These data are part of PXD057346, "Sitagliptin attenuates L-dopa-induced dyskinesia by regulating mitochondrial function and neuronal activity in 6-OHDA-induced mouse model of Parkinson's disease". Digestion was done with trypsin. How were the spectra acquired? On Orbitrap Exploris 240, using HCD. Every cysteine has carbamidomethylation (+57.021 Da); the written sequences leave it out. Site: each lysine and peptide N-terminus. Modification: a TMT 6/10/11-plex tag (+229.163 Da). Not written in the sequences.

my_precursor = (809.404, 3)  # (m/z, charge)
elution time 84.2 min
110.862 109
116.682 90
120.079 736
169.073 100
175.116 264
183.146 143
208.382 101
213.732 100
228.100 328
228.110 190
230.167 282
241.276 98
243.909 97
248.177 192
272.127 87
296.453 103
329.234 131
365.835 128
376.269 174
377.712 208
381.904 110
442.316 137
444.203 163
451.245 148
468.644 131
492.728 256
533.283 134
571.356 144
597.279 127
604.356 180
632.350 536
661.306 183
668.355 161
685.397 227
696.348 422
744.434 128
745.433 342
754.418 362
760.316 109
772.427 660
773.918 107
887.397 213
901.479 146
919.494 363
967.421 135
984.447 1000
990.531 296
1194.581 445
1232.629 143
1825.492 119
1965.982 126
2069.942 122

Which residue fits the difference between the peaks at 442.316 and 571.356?
Spacing 129.040 -> glutamate (E), residue mass 129.043.

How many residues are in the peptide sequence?
It contains 19 residues.

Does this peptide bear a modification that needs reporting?
No modification to report.

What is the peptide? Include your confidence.
1. VLENSFAQNPLPPEEELDR - 99%

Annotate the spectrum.
- imm F, 120.079
- y1, 175.116
- intact tag, 230.167
- b1, 329.234
- b2, 442.316
- y7++, 444.203
- y8++, 492.728
- b3, 571.356
- y5, 661.306
- b4, 685.397
- a5, 744.434
- b5-H2O, 754.418
- b5, 772.427
- y7, 887.397
- b6-H2O, 901.479
- b6, 919.494
- y8-NH3, 967.421
- y8, 984.447
- b7, 990.531
- y10, 1194.581
- b9, 1232.629

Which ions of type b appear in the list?
b1, b2, b3, b4, b5, b6, b7 and b9.